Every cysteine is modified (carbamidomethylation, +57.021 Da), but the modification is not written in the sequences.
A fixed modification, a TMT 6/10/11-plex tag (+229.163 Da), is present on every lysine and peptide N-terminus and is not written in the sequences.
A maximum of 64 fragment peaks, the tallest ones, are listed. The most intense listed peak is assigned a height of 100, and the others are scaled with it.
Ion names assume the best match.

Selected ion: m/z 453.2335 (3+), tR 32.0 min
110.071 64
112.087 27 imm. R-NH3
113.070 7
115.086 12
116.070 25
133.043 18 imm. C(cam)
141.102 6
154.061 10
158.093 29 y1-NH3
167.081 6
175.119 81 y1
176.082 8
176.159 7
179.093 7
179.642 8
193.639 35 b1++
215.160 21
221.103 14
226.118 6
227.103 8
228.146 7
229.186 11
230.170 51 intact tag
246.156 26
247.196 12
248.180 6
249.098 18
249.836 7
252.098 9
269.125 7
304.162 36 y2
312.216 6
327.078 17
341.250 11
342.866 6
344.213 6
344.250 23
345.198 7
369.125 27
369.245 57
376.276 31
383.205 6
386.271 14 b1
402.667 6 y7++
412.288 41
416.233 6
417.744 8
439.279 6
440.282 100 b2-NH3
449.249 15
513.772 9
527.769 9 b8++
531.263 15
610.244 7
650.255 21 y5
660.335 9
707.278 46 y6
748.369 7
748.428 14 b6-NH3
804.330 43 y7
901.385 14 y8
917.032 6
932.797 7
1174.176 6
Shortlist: {"RAPPGGCEER": "99%"}
Modifications: only the fixed ones; Calculated monoisotopic mass: 1356.6771 Da; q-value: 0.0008; Protein's organism: Homo sapiens; Observed mass: 1356.679 Da

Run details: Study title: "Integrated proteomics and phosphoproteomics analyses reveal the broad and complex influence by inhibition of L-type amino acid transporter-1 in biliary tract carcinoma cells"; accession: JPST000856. The origin of the sample is Homo sapiens. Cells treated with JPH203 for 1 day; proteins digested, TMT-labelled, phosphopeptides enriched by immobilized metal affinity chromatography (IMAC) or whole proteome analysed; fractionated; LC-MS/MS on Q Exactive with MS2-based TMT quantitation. Recorded for this sample: strain: KKU-213; material: biliary tract cancer cells; extract: whole proteome. Proteolysis was carried out with trypsin. The spectra were recorded on Q Exactive.